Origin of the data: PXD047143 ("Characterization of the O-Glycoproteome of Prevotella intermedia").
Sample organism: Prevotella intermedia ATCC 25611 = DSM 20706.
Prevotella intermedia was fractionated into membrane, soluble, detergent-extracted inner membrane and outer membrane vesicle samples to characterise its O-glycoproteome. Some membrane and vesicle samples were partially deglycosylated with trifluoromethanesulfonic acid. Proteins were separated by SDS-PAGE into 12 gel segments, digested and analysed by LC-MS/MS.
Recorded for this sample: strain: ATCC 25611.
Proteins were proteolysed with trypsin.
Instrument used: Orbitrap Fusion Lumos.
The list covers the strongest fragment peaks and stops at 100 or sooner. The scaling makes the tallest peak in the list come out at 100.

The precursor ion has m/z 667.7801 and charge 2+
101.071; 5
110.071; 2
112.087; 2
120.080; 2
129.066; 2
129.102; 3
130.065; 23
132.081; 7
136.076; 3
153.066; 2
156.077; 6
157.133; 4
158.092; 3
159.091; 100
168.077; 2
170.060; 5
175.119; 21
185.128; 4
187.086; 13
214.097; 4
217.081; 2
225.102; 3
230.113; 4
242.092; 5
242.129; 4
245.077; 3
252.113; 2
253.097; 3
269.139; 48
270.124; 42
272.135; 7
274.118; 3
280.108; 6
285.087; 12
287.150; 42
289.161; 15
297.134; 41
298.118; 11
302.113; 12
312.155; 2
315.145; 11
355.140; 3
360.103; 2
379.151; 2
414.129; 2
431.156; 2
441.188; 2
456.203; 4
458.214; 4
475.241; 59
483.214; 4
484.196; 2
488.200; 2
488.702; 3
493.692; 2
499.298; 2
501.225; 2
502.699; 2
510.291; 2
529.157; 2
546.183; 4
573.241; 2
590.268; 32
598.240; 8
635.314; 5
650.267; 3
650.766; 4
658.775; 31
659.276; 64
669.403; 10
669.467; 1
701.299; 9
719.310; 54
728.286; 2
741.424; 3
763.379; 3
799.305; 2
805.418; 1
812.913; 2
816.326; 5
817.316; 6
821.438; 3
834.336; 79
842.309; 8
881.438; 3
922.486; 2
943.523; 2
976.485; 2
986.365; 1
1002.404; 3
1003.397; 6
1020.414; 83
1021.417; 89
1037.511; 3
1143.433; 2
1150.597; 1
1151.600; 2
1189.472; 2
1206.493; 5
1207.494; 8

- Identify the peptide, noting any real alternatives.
  QWWDEDWNR
Confidence in the match: 0.99

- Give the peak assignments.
    101.071 a1
  112.087 immonium R-NH3
  158.092 y1-NH3
  159.091 immonium W
  175.119 y1
  217.081 int(DE-CO)
  245.077 int(DE)
  272.135 y2-NH3
  274.118 int(WD-CO)
  287.150 a2
  289.161 y2
  297.134 b2-H2O
  298.118 b2-NH3
  302.113 int(WD)
  315.145 b2
  360.103 int(DED)
  431.156 int(WDE)
  458.214 y3-NH3
  475.241 y3
  483.214 b3-H2O
  484.196 b3-NH3
  501.225 b3
  546.183 int(WDED)
  573.241 y4-NH3
  590.268 y4
  598.240 b4-H2O
  658.775 prec-H2O++
  701.299 y5-H2O
  719.310 y5
  816.326 y6-H2O
  817.316 y6-NH3
  834.336 y6
  842.309 b6-H2O
  1002.404 y7-H2O
  1003.397 y7-NH3
  1020.414 y7
  1021.417 y7 13C
  1189.472 y8-NH3
  1206.493 y8

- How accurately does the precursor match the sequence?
  A theoretical m/z of 667.7811 puts the error at -1.5 ppm.